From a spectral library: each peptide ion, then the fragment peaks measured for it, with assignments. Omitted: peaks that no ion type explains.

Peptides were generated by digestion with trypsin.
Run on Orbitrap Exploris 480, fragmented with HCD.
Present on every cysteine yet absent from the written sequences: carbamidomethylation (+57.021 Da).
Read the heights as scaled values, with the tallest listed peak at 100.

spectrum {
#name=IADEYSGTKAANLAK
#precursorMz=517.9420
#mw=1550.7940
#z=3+
Peak,m/e,abundance,label
1,102.055,14,Imm-E
2,129.102,71,y1-H2O
3,130.086,17,y1-NH3
4,136.076,41,Imm-Y
5,147.113,30,y1
6,157.133,56,a2
7,185.129,29,b2
8,187.071,11,int. AD
9,200.139,4,y2-H2O
10,217.082,9,int. DE-CO
11,218.150,36,y2
12,245.076,17,int. DE
13,316.114,15,int. ADE
14,480.775,12,y10++
15,562.308,25,y11++
16,587.357,9,y6
17,617.818,7,y12-H2O++
18,626.832,19,y12++
19,675.336,6,y13-H2O++
20,675.836,8,y13-NH3++
21,684.343,78,y13++
22,710.850,6,y14-H2O++
23,711.350,7,y14-NH3++
24,715.434,6,y7
25,719.862,100,y14++
26,816.486,5,y8
27,873.519,18,y9
28,960.545,26,y10
29,1123.596,6,y11
30,1221.556,4,b12
}
Confidence: 90%